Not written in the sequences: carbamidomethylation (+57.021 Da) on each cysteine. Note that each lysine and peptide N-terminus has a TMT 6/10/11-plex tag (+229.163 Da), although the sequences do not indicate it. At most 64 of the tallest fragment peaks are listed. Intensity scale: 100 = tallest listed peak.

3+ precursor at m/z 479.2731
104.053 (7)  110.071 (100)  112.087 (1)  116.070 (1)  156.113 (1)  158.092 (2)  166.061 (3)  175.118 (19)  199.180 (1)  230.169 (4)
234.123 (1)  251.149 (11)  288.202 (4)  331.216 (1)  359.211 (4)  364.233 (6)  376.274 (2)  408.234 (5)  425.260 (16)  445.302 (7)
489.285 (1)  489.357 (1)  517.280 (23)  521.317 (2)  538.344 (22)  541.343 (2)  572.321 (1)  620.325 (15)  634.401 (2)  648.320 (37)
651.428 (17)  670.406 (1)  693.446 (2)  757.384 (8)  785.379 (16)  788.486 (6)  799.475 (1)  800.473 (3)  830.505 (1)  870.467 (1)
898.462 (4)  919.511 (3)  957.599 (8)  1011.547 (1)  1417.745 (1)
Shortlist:
1) ETGMHLIHIR (firm)
Theoretical neutral mass: 1434.7968 Da; Mass error: +0.4 ppm; Precursor neutral mass: 1434.797 Da; Order not fixed by the main ion series: T2-G3
What each peak is:
104.053	imm. M
110.071	imm. H
112.087	imm. R-NH3
158.092	y1-NH3
175.118	y1
230.169	cleaved tag
251.149	int. HL
288.202	y2
331.216	a1
359.211	b1
364.233	int. HLI
408.234	y3-NH3
425.260	y3
489.285	a3
517.280	b3
521.317	y4-NH3
538.344	y4
620.325	a4
634.401	y5-NH3
648.320	b4
651.428	y5
757.384	a5
785.379	b5
788.486	y6
870.467	a6
898.462	b6
1011.547	b7

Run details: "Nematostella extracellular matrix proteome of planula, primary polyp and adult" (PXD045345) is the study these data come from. The sample analysed here came from Nematostella vectensis. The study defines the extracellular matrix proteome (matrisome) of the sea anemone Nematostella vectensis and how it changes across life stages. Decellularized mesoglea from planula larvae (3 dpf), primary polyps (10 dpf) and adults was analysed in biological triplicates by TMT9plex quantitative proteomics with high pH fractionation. Mesoglea decellularized with N-lauryl-sarcosinate and water washes; proteins solubilized in 1 M DTT at 90 °C, TCA precipitated, SP3 trypsin digestion, TMT10plex labelling pooled as TMT9plex, offline high pH RP fractionation, LC-MS/MS on Q Exactive. The sample: material: decellularized mesoglea (extracellular matrix). The digest was prepared with trypsin. Spectra from Q Exactive.